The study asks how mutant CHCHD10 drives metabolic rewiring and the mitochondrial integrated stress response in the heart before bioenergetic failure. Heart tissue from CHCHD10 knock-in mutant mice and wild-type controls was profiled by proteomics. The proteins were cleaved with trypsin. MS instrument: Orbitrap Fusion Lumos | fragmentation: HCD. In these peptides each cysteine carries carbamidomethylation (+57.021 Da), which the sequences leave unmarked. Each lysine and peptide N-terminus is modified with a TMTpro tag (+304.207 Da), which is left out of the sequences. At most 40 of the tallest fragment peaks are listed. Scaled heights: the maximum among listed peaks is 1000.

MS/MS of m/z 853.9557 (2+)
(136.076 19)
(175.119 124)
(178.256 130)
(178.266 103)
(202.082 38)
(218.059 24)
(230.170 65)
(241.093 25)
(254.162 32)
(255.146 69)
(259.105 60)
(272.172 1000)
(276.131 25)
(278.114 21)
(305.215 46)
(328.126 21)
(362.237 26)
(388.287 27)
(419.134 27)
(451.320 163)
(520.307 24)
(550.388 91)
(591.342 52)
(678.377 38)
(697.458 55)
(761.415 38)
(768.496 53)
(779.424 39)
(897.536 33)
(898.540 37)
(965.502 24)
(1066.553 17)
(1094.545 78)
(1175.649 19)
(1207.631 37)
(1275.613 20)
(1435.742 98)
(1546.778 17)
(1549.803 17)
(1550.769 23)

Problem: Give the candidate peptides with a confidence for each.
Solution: GSAASTWELLDPR
Probability: 0.99
Other contenders: none

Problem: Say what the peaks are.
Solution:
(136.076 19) [?]
(175.119 124) [y1]
(178.256 130) [?]
(178.266 103) [?]
(202.082 38) [?]
(218.059 24) [?]
(230.170 65) [?]
(241.093 25) [?]
(254.162 32) [y2-H2O]
(255.146 69) [y2-NH3]
(259.105 60) [?]
(272.172 1000) [y2]
(276.131 25) [?]
(278.114 21) [?]
(305.215 46) [tag ion]
(328.126 21) [?]
(362.237 26) [b1]
(388.287 27) [?]
(419.134 27) [?]
(451.320 163) [?]
(520.307 24) [b3]
(550.388 91) [?]
(591.342 52) [b4]
(678.377 38) [b5]
(697.458 55) [?]
(761.415 38) [b6-H2O]
(768.496 53) [?]
(779.424 39) [b6]
(897.536 33) [?]
(898.540 37) [?]
(965.502 24) [b7]
(1066.553 17) [a8]
(1094.545 78) [b8]
(1175.649 19) [?]
(1207.631 37) [b9]
(1275.613 20) [?]
(1435.742 98) [b11]
(1546.778 17) [?]
(1549.803 17) [?]
(1550.769 23) [?]

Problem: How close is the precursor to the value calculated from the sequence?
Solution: Calculated m/z 853.9553 implies an error of +0.5 ppm.

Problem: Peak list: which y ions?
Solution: y1 and y2.

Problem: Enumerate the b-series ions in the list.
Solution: b1, b3, b4, b5, b6, b7, b8, b9 and b11.

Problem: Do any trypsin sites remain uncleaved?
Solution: Zero missed sites.